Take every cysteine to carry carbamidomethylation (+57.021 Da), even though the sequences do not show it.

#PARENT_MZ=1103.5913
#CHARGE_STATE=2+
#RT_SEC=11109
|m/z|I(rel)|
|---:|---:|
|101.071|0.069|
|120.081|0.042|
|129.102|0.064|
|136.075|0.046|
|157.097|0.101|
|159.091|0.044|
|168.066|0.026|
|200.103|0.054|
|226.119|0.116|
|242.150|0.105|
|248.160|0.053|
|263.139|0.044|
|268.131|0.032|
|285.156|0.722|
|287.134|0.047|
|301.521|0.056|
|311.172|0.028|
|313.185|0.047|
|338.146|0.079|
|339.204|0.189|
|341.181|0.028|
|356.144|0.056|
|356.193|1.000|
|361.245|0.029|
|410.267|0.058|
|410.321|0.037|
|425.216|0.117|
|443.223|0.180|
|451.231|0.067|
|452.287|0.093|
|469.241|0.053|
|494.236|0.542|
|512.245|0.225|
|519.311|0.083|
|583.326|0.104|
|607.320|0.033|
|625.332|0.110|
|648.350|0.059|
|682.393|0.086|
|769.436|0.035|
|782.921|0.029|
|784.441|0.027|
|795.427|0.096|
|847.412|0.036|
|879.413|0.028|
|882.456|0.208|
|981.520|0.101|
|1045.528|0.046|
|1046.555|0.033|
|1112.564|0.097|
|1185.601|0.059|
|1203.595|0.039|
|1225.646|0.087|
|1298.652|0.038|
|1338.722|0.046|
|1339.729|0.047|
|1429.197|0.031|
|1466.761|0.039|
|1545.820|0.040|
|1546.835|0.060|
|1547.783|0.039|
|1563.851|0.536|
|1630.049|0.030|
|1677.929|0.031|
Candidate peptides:
  LQASSIPQIIM[Oxidation]VNFEGTITK	high
Modifications: oxidation on M11 | Molecular formula: C98H164N24O31S | Calculated mass: 2205.1715 Da | Error: -1.6 ppm | Intensity explained: 10% | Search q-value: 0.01 | Protein: NodB homology domain-containing protein (DPMN_078222, A0A9D3YNE7) | Residues: 42-61 | Residues the ladder does not order: L1-Q2, S4-N13, G16-T17, T19-K20
Peak identities: imm. Q at 101.071, imm. F at 120.081, y1-H2O at 129.102, b2 at 242.150, y2 at 248.160, b3 at 313.185, y3 at 361.245, b5-H2O at 469.241, y5 at 519.311, y6 at 648.350, y7 at 795.427

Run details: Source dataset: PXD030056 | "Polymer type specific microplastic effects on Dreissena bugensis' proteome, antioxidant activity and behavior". The sample was obtained from Dreissena rostriformis bugensis. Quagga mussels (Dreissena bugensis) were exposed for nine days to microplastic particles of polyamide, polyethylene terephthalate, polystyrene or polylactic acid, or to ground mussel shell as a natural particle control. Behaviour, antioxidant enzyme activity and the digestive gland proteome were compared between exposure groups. The sample: material: digestive gland. Enzyme: trypsin. For these measurements the instrument was Q Exactive HF-X.